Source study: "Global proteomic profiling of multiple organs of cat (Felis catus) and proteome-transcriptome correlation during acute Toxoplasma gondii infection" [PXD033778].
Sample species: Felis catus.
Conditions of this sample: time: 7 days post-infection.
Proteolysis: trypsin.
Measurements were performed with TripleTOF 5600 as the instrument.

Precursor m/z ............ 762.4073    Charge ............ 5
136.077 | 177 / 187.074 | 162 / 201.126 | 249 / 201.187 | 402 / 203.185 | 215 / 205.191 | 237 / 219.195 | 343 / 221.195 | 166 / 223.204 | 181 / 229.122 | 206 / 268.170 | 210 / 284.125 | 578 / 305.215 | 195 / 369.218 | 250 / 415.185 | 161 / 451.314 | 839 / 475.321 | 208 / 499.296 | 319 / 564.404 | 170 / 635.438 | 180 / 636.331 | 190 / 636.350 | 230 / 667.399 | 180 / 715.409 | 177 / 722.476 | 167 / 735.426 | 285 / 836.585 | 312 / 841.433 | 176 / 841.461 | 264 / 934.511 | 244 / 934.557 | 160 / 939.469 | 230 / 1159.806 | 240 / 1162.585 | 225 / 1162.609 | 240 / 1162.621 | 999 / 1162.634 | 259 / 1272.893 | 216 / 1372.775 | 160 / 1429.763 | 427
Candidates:
- [+304.2054]-GHHVAQLDPLGILDADLDSSVPADIISSTDK[+304.2054] (good)
Elemental formula: C152[13C]14H271N43[15N]2O56
Intensity explained: 47%
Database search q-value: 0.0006
Taxon: Felis catus
Residues whose order the peaks leave open: G1-H2, A5-Q6, L7-D8, P9-L10, I12-I26, T29-D30
Identified fragments: int PAD at 284.125 | intact tag at 305.215 | int LDAD at 415.185 | y1 at 451.314 | b2 at 499.296 | b3 at 636.350 | y3 at 667.399 | b11++ at 715.409 | b4 at 735.426 | y5 at 841.461 | b6 at 934.511 | b8 at 1162.621 | b10 at 1372.775 | b11 at 1429.763